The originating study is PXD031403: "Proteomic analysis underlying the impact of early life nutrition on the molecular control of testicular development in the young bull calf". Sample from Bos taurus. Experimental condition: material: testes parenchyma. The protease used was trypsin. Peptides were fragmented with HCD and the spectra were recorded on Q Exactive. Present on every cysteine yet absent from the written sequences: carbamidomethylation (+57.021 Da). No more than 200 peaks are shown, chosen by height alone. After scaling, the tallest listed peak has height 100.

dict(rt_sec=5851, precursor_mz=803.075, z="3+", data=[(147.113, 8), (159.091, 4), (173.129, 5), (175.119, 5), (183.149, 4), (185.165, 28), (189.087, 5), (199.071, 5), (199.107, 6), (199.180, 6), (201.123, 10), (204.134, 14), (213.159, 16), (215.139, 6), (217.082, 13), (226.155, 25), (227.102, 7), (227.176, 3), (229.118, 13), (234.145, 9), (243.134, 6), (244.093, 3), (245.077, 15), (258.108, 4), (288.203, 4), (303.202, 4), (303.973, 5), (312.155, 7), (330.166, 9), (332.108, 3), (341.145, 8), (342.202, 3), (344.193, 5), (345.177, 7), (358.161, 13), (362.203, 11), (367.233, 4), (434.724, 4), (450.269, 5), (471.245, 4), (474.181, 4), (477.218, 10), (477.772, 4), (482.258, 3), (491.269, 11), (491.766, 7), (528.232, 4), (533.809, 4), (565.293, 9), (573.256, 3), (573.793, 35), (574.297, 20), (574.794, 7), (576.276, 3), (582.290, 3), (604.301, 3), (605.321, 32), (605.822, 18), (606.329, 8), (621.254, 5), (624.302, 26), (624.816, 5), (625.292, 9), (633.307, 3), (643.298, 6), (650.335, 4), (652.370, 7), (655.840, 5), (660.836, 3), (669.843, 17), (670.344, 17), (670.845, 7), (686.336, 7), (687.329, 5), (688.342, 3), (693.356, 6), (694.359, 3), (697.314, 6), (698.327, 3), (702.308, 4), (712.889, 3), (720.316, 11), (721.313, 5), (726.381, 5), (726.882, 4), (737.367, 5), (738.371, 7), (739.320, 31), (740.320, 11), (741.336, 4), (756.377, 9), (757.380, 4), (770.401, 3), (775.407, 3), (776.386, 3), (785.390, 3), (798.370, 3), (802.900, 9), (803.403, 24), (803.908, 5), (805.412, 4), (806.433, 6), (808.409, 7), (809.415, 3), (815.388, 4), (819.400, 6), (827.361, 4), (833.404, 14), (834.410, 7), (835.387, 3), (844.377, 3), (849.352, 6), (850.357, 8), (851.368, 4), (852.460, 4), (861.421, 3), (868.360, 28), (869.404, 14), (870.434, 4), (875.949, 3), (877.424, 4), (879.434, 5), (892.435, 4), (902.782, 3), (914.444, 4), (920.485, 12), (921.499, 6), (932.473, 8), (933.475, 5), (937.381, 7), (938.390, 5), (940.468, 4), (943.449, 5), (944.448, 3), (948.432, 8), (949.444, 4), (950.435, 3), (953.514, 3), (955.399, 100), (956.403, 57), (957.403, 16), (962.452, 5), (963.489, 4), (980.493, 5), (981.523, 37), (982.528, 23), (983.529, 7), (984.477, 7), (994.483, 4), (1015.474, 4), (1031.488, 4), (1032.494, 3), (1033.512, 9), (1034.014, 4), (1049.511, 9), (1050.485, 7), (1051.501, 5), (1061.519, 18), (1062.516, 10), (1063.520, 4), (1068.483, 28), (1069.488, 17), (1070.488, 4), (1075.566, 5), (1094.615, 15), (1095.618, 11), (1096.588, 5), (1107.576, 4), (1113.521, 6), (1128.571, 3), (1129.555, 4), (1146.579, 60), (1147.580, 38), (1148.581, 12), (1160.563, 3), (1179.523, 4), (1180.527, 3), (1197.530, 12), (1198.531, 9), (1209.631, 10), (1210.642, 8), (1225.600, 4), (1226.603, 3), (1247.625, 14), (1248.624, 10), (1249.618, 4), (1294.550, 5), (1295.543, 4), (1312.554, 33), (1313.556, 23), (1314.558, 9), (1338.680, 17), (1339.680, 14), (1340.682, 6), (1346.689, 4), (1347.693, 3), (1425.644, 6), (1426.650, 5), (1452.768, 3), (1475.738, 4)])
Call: IVSGEAEFVEVTPENLQDFVGK 0.99
Chemical formula: C108H167N25O37
Calculated monoisotopic mass: 2406.1955 Da
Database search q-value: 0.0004
Source protein: Lon protease homolog, mitochondrial (LONP1, Q59HJ6)
Protein positions: 728-749
Precursor neutral mass: 2406.203 Da
Peak labels:
* 147.113 = y1
* 204.134 = y2
* 303.202 = y3
* 450.269 = y4
* 565.293 = y5
* 693.356 = y6
* 806.433 = y7
* 920.485 = y8
* 1146.579 = y10
* 573.793 = y10^2+
* 1247.625 = y11
* 1346.689 = y12
* 1475.738 = y13
* 738.371 = y13^2+
* 213.159 = b2
* 686.336 = b7
* 833.404 = b8
* 932.473 = b9
* 1061.519 = b10
* 1128.571 = y10-H2O
* 1129.555 = y10-NH3
* 815.388 = b8-H2O
* 185.165 = a2
* 805.412 = a8
* 258.108 = int. GEA
* 312.155 = int. EVT-H2O
* 330.166 = int. EVT
* 341.145 = int. PEN
* 582.290 = int. PENLQ
* 697.314 = int. PENLQD
* 574.297 = y10^2+ isotope
* 574.794 = y10^2+ 2nd isotope
* 694.359 = y6 isotope
* 834.410 = b8 isotope
* 933.475 = b9 isotope
* 1062.516 = b10 isotope
* 1063.520 = b10 2nd isotope
* 1147.580 = y10 isotope
* 1148.581 = y10 2nd isotope
* 1248.624 = y11 isotope
* 1249.618 = y11 2nd isotope
* 1347.693 = y12 isotope